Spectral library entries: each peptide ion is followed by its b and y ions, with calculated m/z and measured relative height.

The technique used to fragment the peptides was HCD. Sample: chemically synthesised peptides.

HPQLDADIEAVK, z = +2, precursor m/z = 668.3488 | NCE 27
147.113 160 "y1"
235.119 450 "b2"
246.181 100 "y2"
317.218 100 "y3"
363.178 10 "b3"
445.722 50 "b8^2+"
446.261 30 "y4"
510.243 140 "b9^2+"
545.762 40 "b10^2+"
551.293 20 "y10^2+"
559.345 130 "y5"
595.296 10 "b11^2+"
599.819 999 "y11^2+"
662.326 10 "b6"
674.372 20 "y6"
745.409 70 "y7"
777.353 120 "b7"
860.436 70 "y8"
890.437 60 "b8"
973.520 210 "y9"
1019.479 80 "b9"
1090.516 160 "b10"
1101.579 270 "y10"
1189.585 110 "b11"
1198.631 180 "y11"

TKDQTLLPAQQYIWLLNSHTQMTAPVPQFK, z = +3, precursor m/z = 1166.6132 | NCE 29
230.150 143 "b2"
294.181 190 "y2"
345.177 71 "b3"
473.235 71 "b4"
519.293 999 "y4"
574.283 48 "b5"
687.367 262 "b6"
715.414 333 "y6"
736.372 48 "y13^2+"
786.451 119 "y7"
800.451 690 "b7"
906.477 48 "y16^2+"
968.541 48 "b9"
1096.600 48 "b10"
1247.645 119 "y11"
1349.694 452 "y23^2+"
1384.704 48 "y12"
1392.213 48 "b24^2+"
1406.236 71 "y24^2+"
1471.736 71 "y13"
1585.779 95 "y14"
1698.863 48 "y15"
1998.027 48 "y17"

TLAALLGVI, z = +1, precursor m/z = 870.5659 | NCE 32
215.139 280 "b2"
231.170 70 "y2"
286.176 559 "b3"
357.213 999 "b4"
401.276 70 "y4"
470.297 480 "b5"
640.403 80 "b7"